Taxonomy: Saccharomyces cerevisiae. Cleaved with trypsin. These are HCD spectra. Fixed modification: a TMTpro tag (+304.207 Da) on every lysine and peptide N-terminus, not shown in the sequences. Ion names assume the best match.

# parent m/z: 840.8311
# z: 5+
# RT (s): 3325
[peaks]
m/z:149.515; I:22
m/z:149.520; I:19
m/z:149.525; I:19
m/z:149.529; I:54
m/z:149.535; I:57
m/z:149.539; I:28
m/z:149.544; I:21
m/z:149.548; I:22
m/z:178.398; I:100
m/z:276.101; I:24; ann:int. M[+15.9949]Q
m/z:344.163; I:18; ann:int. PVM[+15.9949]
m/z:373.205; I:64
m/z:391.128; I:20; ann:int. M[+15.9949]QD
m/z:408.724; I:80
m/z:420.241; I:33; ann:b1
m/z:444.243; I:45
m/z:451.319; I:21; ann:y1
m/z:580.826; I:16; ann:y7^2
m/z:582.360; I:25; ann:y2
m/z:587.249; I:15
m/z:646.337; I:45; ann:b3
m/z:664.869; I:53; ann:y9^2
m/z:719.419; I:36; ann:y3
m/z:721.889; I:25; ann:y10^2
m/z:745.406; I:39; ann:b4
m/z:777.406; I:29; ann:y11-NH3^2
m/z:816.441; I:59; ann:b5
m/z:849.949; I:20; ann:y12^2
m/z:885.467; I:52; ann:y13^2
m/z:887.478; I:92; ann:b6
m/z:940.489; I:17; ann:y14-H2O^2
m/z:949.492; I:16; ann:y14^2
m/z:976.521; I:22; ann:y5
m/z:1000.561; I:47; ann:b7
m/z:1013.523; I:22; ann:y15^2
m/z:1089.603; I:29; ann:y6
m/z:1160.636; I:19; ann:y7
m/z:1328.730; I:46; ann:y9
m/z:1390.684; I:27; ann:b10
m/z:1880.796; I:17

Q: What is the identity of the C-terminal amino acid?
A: That is lysine (K).

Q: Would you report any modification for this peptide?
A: Yes, it carries oxidation on M8 and oxidation on M13.

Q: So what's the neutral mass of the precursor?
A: The neutral mass is 4199.119 Da, from (m/z − 1.00728) × 5.

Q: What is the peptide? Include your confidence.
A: DPEVAAIM[+15.9949]QDPVM[+15.9949]QSILQQAQQNPAALQEHMK
Match confidence: confident, 99%

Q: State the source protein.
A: Heat shock protein STI1 (STI1, P15705), residues 537 to 568.